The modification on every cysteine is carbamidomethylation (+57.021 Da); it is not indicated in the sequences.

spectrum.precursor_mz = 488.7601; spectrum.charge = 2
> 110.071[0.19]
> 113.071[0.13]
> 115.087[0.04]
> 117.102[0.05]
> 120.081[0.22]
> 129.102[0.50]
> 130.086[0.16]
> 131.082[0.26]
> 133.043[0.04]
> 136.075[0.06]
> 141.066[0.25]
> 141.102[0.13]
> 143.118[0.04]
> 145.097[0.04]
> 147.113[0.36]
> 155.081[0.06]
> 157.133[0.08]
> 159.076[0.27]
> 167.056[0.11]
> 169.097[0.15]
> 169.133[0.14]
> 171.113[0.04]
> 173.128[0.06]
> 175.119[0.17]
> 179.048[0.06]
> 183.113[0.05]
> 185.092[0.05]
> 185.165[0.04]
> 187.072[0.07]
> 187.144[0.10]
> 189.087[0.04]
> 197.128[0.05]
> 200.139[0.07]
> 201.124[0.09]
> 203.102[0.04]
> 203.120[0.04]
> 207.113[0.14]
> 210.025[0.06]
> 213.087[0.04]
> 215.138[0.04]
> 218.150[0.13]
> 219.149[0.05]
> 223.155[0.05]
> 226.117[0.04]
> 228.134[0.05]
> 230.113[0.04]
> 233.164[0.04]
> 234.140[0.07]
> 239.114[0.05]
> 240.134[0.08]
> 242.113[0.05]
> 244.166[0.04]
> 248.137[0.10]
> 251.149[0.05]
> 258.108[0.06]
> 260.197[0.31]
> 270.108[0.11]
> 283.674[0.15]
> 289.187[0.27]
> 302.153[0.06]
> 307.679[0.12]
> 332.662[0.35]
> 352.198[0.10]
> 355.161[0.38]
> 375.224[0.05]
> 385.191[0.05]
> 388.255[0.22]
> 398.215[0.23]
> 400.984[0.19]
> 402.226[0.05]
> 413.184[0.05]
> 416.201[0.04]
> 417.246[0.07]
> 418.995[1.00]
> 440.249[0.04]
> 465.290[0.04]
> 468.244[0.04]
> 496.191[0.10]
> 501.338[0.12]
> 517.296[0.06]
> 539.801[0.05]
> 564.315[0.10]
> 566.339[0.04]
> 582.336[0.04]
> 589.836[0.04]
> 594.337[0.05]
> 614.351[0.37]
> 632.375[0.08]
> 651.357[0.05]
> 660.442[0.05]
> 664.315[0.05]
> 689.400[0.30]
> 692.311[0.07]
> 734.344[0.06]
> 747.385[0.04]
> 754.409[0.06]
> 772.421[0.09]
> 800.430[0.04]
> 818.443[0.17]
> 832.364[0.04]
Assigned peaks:
y1 147.11
y2 218.15
y3 289.19
y4 388.26
y5 501.34
y6 632.38
y7 689.40
y8 818.44
b2 159.08
y1-H2O 129.10
y1-NH3 130.09
y2-H2O 200.14
y2-NH3 201.12
y8-H2O 800.43
b2-H2O 141.07
b3-H2O 270.11
a2 131.08
int GMI 302.15
First choice: GTEGMIVAAK
Confidence: confident
PTMs: none; Chemical formula: C41H73N11O14S; Mass error: -0.3 ppm; Explained intensity: 31%; Backbone bonds with an ion: 8 of 9; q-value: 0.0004; From protein: CTP synthase (A0A0F7SNE7); Location: 383-392; Protein's organism: Phaffia rhodozyma; Neutral mass: 975.506 Da; Order not fixed by the main ion series: G1-T2

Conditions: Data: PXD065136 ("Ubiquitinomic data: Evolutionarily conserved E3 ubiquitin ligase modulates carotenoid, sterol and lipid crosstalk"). Source organism: Phaffia rhodozyma. Sample conditions: strain: CBS 6938; genotype: wild type; material: cells; time: 12 h culture; extract: K-ε-GG ubiquitin remnant peptide enrichment. Digestion was done with trypsin. MS instrument: Q Exactive HF-X | fragmentation: HCD.